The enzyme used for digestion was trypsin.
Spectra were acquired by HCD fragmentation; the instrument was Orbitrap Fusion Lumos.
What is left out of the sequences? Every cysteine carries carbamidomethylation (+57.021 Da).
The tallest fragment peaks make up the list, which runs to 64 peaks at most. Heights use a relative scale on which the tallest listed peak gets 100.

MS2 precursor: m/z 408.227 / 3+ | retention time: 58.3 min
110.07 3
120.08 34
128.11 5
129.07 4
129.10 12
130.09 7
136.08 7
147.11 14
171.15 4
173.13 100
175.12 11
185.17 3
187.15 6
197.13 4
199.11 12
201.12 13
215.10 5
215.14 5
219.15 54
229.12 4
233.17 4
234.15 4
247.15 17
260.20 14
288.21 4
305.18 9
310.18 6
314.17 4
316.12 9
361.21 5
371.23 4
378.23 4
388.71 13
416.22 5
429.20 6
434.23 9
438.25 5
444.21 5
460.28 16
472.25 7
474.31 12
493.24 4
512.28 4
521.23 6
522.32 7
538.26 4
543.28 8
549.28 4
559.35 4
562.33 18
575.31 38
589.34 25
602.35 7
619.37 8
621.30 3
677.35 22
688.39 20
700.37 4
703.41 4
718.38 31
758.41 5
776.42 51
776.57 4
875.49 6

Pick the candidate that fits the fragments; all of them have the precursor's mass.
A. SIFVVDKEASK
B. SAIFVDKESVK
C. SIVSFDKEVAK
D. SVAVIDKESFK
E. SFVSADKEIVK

A
b and y ions with a match: 11 for A, 1 for B, 2 for C, 1 for D and 1 for E.

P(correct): 99%
Peaks accounted for: immonium F 120.08; y1-H2O 129.10; y1-NH3 130.09; y1 147.11; a2 173.13; b2 201.12; internal-VD 215.10; internal-FV-CO 219.15; y2 234.15; internal-FV 247.15; y3 305.18; internal-VVD 314.17; y7^2+ 388.71; y4-H2O 416.22; y4 434.23; y8^2+ 438.25; internal-DKEA 444.21; internal-VDKE 472.25; y5 562.33; y6 677.35; y7-H2O 758.41; y7 776.42; y8 875.49